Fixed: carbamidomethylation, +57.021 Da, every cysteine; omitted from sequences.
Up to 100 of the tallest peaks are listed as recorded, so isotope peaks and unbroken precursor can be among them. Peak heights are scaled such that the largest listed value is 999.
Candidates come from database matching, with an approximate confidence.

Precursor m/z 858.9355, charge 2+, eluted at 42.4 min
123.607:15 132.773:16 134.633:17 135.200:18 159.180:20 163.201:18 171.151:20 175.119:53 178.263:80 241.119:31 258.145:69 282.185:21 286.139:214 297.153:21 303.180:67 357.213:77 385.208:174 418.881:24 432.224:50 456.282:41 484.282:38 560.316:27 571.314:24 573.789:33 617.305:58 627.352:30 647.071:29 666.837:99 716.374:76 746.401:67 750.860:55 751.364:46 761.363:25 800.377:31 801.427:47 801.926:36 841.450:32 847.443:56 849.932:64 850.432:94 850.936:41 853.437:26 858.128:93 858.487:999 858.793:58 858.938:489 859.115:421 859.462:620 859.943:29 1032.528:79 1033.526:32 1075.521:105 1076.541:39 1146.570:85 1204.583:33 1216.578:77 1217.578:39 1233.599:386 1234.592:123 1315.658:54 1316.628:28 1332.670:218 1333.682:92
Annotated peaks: [(175.119, "y1 +R"), (303.180, "y2 +Q"), (432.224, "y3 +E"), (560.316, "y4 +K"), (746.401, "y5 +W"), (847.443, "y6 +T"), (1032.528, "y8 +GQ"), (1146.570, "y9 +N"), (573.789, "y9^2+"), (1233.599, "y10 +S"), (617.305, "y10^2+"), (1332.670, "y11 +V"), (666.837, "y11^2+"), (716.374, "y12^2+ +V"), (801.427, "y14^2+ +GL"), (286.139, "b3 +N[Deamidated]GL"), (385.208, "b4 +V"), (484.282, "b5 +V"), (571.314, "b6 +S"), (1216.578, "y10-NH3"), (1315.658, "y11-NH3"), (258.145, "a3"), (357.213, "a4"), (456.282, "a5"), (849.932, "prec-H2O^2+"), (850.432, "prec-NH3^2+"), (858.938, "prec^2+"), (801.926, "y14^2+ iso1"), (850.936, "prec-NH3^2+ iso1"), (1033.526, "y8 iso1"), (1217.578, "y10-NH3 iso1"), (1234.592, "y10 iso1"), (1333.682, "y11 iso1")]
Candidate: N[Deamidated]GLVVSNGQTWKEQR, probability 99%
Modified residues: deamidation on N1; Elemental formula: C73H117N23O25; Precursor mass error: -1.5 ppm; Cleavages seen: 12 of 14; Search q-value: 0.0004; Protein: Cytochrome P450 2J5 (Cyp2j5, O54749); Position in protein: 124-138; Protein's organism: Mus musculus; Neutral mass: 1715.856 Da; Stretches of unproven order: G2-L3, G8-Q9

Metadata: Sample origin: Mus musculus. 80S monosomes isolated; proteins extracted in urea buffer, trypsin digested, desalted on tC18 Sep-Pak; nanoLC (Easy-nLC 1200, PepMap C18 trap and 25 cm analytical column) coupled to Orbitrap Fusion Lumos. Sample conditions: material: kidney; time: adult; extract: 80S ribosome (monosome) proteins. Digestion of the proteins employed trypsin. MS/MS on Orbitrap Fusion Lumos, fragmentation by HCD.